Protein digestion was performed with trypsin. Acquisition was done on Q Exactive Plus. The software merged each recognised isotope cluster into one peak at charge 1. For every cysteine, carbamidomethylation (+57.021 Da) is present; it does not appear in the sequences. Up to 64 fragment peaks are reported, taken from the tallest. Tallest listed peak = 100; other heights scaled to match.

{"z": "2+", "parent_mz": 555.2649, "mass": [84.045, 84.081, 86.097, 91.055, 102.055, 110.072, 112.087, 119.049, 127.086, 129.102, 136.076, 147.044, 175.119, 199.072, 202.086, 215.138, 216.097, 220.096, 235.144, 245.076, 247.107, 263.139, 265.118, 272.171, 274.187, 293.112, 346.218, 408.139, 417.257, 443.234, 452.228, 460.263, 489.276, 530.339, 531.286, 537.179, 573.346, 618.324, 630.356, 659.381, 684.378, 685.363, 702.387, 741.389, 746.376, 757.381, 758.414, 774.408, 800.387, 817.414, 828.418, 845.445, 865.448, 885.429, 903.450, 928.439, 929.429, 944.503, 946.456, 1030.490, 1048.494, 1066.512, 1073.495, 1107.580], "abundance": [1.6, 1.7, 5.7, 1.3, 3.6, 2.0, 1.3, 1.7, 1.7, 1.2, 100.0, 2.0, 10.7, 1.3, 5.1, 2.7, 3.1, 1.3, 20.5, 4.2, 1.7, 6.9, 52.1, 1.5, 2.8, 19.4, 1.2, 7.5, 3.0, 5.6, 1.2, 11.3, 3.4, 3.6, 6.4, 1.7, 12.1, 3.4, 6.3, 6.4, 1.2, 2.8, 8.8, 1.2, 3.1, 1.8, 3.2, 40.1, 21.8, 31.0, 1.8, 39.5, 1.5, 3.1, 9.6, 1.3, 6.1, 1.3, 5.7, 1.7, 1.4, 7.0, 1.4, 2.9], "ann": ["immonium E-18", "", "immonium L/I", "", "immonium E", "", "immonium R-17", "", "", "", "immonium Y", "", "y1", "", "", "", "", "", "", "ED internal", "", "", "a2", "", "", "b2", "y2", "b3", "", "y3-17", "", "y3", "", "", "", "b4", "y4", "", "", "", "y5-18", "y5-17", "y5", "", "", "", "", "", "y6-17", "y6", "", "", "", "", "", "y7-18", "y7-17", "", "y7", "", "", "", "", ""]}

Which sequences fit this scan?
#1 YEDEINK(carb)R [90%]

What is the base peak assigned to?
The signal at m/z 136.076 corresponds to immonium Y, namely the immonium ion of tyrosine.